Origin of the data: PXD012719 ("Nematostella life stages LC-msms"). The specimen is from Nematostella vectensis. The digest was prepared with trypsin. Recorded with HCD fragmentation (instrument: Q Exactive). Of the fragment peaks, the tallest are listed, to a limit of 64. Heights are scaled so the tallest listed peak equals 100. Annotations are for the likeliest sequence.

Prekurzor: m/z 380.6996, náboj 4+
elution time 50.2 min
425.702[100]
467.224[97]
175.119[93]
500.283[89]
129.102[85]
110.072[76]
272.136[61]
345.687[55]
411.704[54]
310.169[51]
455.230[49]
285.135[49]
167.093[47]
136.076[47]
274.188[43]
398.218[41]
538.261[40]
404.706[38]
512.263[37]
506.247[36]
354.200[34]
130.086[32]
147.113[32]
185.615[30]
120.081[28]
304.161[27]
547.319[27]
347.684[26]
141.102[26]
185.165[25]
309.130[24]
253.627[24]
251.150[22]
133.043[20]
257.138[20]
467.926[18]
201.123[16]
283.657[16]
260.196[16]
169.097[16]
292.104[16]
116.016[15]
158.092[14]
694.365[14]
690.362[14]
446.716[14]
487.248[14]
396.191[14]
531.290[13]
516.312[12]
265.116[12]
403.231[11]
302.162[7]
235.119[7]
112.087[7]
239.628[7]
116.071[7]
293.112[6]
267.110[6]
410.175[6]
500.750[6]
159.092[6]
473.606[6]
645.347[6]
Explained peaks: y1 175.12, y2 274.19, y3 403.23, y4 500.28, y5 694.37, y5^2 347.68, y6^2 404.71, y7^2 455.23, b2 285.14, b3 398.22, b4 512.26, y1-NH3 158.09, y6-NH3^2 396.19, y7-NH3^2 446.72, a2 257.14, internal TNH[Carbamidomethyl] 410.18, immonium H 110.07, immonium R-NH3 112.09, immonium F 120.08
Leading candidate: HFINVTNH[Carbamidomethyl]PEVR [fair, 75%] or another sequence or form [speculative, 25%]
Measured neutral mass: 1518.769 Da